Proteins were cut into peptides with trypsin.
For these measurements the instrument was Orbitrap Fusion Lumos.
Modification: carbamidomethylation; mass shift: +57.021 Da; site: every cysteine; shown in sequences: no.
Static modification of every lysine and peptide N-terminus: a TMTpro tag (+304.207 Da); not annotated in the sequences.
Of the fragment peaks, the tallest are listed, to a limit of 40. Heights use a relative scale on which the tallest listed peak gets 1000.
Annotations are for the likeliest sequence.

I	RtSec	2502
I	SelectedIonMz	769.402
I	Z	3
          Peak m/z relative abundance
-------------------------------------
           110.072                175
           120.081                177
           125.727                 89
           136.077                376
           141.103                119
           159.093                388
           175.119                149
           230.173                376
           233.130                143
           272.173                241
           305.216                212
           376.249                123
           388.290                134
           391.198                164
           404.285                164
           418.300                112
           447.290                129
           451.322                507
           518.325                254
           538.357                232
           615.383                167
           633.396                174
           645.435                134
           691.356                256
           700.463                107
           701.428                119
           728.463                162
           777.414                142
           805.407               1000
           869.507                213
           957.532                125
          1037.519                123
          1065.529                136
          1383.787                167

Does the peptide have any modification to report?
No, nothing to report.

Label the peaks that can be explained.
451.322 y1
538.357 y2
701.428 y3
869.507 y5
376.249 b1
447.290 b2
691.356 b4
805.407 b5
1065.529 b7
777.414 a5
136.077 immonium Y
159.093 immonium W
305.216 cleaved tag

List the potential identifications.
AAEDNPYWVSPAYSK
ID confidence: 90%
Also possible: n/a

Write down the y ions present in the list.
y1, y2, y3 and y5.

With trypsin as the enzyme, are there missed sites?
The peptide contains none.

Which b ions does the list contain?
b1, b2, b4, b5 and b7.